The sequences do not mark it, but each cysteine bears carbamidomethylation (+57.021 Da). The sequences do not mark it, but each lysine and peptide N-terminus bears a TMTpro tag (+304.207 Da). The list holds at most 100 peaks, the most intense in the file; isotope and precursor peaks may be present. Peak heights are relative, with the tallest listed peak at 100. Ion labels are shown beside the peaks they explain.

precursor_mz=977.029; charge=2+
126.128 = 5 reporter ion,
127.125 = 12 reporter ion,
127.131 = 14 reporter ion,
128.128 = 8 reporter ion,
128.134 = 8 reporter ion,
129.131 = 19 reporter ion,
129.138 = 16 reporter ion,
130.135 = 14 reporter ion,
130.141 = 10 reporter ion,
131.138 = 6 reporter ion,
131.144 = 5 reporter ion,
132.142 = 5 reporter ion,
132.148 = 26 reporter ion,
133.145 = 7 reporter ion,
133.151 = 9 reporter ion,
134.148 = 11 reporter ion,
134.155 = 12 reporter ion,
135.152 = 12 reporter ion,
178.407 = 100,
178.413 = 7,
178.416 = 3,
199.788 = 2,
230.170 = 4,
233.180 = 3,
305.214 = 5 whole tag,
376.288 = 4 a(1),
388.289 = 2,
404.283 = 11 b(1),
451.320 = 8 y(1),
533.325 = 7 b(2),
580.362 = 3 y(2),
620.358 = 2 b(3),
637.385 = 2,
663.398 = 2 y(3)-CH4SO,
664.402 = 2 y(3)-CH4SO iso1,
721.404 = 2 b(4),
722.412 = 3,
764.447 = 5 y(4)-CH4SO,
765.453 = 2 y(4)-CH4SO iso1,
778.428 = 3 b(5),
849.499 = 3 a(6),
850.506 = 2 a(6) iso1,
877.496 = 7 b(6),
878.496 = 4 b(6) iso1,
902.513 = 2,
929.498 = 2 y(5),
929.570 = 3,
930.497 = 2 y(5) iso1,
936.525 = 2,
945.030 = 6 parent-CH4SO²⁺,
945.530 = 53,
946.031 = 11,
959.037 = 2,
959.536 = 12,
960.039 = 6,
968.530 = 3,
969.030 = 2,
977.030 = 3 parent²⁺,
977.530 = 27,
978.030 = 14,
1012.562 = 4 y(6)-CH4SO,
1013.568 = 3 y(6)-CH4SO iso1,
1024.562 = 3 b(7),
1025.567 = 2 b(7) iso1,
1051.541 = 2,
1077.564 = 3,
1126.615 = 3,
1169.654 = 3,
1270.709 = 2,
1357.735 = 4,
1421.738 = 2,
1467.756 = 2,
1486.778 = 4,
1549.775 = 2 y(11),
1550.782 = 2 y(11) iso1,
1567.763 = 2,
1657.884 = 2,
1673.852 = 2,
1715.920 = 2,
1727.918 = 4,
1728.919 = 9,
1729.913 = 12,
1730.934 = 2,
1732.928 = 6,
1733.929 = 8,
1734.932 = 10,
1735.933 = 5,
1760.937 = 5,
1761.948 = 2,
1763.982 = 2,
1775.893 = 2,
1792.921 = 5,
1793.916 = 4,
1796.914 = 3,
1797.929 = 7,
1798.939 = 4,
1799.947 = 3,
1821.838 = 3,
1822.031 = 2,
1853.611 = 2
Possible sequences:
- VESTGVFTTM[Oxidation]EK (probable)
Explained intensity: 43%
Bonds covered: 9 of 11
Organism: Homo sapiens

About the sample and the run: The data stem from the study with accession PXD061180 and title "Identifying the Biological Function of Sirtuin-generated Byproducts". The sample is from Homo sapiens. Recorded for this sample: strain: HCT116; material: cell lysate; extract: soluble fraction after 48-58 °C heat gradient; multiplexed treatments: water control, O-acetyl-ADP-ribose, ADP-ribose, nicotinamide, NAD, AMP (1 mM each). Cleavage enzyme: trypsin. These are HCD spectra acquired on Orbitrap Fusion Lumos.